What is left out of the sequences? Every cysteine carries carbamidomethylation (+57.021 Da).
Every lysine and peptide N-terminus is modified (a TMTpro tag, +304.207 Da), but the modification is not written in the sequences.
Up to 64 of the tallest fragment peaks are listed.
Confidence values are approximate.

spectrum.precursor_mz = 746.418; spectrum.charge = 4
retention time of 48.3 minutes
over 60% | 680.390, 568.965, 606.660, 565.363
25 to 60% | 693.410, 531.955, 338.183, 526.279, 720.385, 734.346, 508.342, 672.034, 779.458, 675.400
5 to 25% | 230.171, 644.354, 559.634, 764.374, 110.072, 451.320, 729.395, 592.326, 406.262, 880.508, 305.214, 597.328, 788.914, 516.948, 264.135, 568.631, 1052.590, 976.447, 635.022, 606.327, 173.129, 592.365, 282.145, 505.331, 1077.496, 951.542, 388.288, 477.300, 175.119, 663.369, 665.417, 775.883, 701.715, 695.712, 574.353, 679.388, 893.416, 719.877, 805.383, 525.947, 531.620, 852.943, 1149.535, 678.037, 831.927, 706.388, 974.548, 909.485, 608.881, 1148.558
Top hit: TADGDEGGKHQLITATVN[Deamidated]GGK [99%]
Formula: C109[13C]21H215N29[15N]6O43
Share of listed intensity explained: 56%
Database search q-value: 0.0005
Observed mass: 2981.643 Da
Residues whose order the peaks leave open: G4-D5, G7-K9
Fragment annotation: 680.390 [y4], 568.965 [b11(3+)], 606.660 [b12(3+)], 565.363 [y3], 526.279 [b10(3+)], 720.385 [b9(2+)], 508.342 [y2], 779.458 [y5], 644.354 [b13(3+)], 764.374 [b5], 110.072 [Imm-H], 451.320 [y1], 592.326 [b3], 406.262 [b1], 880.508 [y6], 305.214 [intact tag], 788.914 [b10(2+)], 1052.590 [y8], 951.542 [y7], 477.300 [b2], 663.369 [y4-17], 701.715 [b15(3+)], 893.416 [b6], 852.943 [b11(2+)], 678.037 [b14(3+)], 909.485 [b12(2+)]

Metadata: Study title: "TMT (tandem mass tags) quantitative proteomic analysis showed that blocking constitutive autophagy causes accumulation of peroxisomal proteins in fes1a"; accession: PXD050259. The biological material was derived from Arabidopsis thaliana. The digestion used trypsin. Fragment spectra were generated by HCD and measured on Q Exactive HF.